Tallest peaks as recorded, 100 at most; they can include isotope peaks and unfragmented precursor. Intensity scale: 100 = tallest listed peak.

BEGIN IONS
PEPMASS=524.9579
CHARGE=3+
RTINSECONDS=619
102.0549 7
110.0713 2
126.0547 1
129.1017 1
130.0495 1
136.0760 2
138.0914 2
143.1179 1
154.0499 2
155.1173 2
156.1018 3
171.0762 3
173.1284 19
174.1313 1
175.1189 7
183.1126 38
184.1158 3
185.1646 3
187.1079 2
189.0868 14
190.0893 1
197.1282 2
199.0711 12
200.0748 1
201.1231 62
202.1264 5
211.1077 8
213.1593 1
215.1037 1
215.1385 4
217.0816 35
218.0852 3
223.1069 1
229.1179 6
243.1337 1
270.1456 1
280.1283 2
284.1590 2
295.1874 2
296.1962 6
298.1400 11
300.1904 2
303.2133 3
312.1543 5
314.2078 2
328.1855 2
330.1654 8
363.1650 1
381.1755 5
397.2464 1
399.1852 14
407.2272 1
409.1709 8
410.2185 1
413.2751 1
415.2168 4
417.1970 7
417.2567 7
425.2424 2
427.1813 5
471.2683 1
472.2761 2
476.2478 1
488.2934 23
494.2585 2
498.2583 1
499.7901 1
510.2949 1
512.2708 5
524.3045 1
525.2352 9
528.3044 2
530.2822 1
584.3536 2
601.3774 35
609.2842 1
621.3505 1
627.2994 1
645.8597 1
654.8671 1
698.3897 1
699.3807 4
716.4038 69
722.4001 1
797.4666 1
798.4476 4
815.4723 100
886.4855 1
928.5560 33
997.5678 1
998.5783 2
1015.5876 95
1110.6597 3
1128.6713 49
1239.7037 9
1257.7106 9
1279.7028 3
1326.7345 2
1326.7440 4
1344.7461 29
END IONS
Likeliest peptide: EVSEISIVDIANKR, firm
Chemical formula: C67H117N19O24; Precursor error: -0.0 ppm; Bonds covered: 12 of 13; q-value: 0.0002; Neutral mass: 1571.852 Da
Peak labels: a(1) 102.0549, y(1) 175.1189, int IV-CO 185.1646, int VS 187.1079, int SE-CO 189.0868, int SE-CO isotope 190.0893, int SE-H2O 199.0711, int SE-H2O isotope 200.0748, a(2) 201.1231, a(2) isotope 202.1264, b(2)-H2O 211.1077, int IV 213.1593, int VD 215.1037, int EI-CO 215.1385, int SE 217.0816, int SE isotope 218.0852, b(2) 229.1179, int EI 243.1337, int ISI-H2O 296.1962, b(3)-H2O 298.1400, int SIV 300.1904, y(2) 303.2133, int SEI-H2O 312.1543, int ISI 314.2078, int IVD 328.1855, int SEI 330.1654, int ISIV 413.2751, int SIVD 415.2168, int SEIS 417.1970, y(3) 417.2567, b(4)-H2O 427.1813, y(4)-NH3 471.2683, y(4) 488.2934, y(5)-NH3 584.3536, y(5) 601.3774, b(6)-H2O 627.2994, y(6)-H2O 698.3897, y(6)-NH3 699.3807, y(6) 716.4038, y(7)-H2O 797.4666, y(7)-NH3 798.4476, y(7) 815.4723, y(8) 928.5560, y(9) 1015.5876, y(10)-H2O 1110.6597, y(10) 1128.6713, y(11)-H2O 1239.7037, y(11) 1257.7106, y(12)-H2O 1326.7345, y(12) 1344.7461

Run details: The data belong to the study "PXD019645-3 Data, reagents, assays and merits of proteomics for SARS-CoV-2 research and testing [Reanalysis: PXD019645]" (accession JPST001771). Conditions of this sample: material: cells. enzyme=trypsin. Spectra were acquired on Orbitrap Fusion Lumos.